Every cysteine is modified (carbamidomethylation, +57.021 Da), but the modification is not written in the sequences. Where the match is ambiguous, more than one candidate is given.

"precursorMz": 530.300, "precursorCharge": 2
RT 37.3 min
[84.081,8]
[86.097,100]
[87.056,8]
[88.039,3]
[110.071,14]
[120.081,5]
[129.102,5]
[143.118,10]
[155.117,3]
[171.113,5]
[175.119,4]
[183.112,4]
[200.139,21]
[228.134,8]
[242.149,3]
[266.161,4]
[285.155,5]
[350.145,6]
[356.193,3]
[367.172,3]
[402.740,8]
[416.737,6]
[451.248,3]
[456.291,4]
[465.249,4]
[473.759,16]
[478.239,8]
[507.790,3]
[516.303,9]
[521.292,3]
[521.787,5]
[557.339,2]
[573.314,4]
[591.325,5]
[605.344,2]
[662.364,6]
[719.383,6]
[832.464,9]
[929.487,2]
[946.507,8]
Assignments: nothing assigned
Proposed peptide: no peptide assigned

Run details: Sample conditions: method: data-dependent acquisition. The proteins were cleaved with trypsin. Fragmentation technique: HCD.